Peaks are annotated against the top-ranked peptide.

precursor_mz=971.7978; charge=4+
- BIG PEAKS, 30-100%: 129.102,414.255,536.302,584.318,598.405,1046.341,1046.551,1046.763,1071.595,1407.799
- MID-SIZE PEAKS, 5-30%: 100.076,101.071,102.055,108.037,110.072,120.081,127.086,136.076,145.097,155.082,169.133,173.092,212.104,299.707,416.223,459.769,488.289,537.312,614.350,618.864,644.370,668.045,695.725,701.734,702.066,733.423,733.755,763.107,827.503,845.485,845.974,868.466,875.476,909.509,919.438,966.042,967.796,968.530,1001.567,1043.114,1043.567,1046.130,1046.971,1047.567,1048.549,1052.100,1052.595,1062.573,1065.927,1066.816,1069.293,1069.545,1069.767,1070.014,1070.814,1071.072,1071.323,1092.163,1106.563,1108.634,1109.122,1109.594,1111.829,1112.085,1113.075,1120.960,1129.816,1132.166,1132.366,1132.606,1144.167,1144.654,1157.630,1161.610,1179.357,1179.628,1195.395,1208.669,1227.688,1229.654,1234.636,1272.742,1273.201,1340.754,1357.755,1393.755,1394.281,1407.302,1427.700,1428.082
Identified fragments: immonium Q (101.071); immonium E (102.055); immonium Y (136.076); y4 (416.223); PVYK internal (488.289); y10 2+ (536.302); y6 (584.318); y12 2+ (614.350); b11 2+ (618.864); b18 3+ (644.370); b19 3+ (668.045); b20 3+ (701.734); b20 3+ isotope (702.066); b22 3+ (763.107); b16 2+ (845.485); b8 (868.466); y8 (875.476); b17 2+ (909.509); b18 2+ (966.042); y28 3+ (968.530); b19 2+ (1001.567); b20-NH3 2+ (1043.567); b20 2+ (1052.100); b20 2+ isotope (1052.595); y10 (1071.595); b21 2+ (1108.634); b22 2+ (1144.167); b23 2+ (1208.669); y12 (1227.688); y13 (1340.754); b26 2+ (1357.755); y27-H2O 2+ (1393.755); y27-NH3 2+ (1394.281); b27 2+ (1407.302); b27 2+ isotope (1407.799)
Candidates:
- RPLLVACDLVRPAAVDQLATLAEQIGVPVYKPAPGSR (prob. 0.99)
Modifications: none
Calculated mass: 3883.1506 Da
Explained intensity: 38%
Bond coverage: 18 of 36
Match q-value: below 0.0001
Organism: Akkermansia muciniphila
Precursor neutral mass: 3883.162 Da

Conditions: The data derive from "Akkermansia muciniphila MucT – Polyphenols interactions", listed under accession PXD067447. Sample from Akkermansia muciniphila ATCC BAA-835. Sample details: strain: MucT (ATCC BAA-835); material: cells; medium: basal medium; treatment: vehicle control; time: 21 h. The sample was digested using trypsin. MS instrument: Orbitrap Exploris 480 | fragmentation: HCD.